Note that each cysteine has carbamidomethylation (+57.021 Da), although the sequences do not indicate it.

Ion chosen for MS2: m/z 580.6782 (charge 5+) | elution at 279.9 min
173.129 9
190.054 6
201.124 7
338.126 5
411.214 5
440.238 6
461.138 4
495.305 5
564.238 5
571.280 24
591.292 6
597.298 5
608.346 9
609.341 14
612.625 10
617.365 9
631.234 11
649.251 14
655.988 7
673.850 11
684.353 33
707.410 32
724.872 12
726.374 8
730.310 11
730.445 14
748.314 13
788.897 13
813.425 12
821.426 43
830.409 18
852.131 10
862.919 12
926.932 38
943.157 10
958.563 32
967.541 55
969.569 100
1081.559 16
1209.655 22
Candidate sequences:
1. DM[Oxidation]TDLGVVSLEM[Oxidation]ETHQIFHLMHQR [0.99]
Calculated mass: 2898.3463 Da
Matched intensity: 42%
Cleavages seen: 12 of 23
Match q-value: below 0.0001
Protein match: Phosphorylase family protein (BN1205_094720, A0A0F7V4E5)
Position in protein: 216-239
Species: Toxoplasma gondii
Observed mass: 2898.355 Da
Residues whose order the peaks leave open: D1-G6, V8-S9, E11-M12, E13-T14, I17-F18, H22-R24
Peaks accounted for: int. SL-CO (173.129) | int. SL (201.124) | y6++ (411.214) | y3 (440.238) | b4-H2O (461.138) | y4 (571.280) | b6-H2O (631.234) | b6 (649.251) | y15+++ (655.988) | y10++ (673.850) | y5 (684.353) | b7-H2O (730.310) | b7 (748.314) | y12++ (788.897) | y6 (821.426) | y14++ (926.932) | y8 (1081.559) | y9 (1209.655)

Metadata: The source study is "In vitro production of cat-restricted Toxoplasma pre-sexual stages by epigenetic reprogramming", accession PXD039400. The study covers Homo sapiens and Toxoplasma gondii RH. Recorded for this sample: strain: RH AP2XII-1 mAID / AP2XI-2 mAID; material: infected human foreskin fibroblast cells; genotype: AP2XII-1 and AP2XI-2 conditional double knockdown (auxin-inducible degron); treatment: indole-3-acetic acid (AP2 depletion); time: 48 h; medium: DMEM with 10% fetal bovine serum. enzyme=trypsin. The instrument used was Q Exactive HF.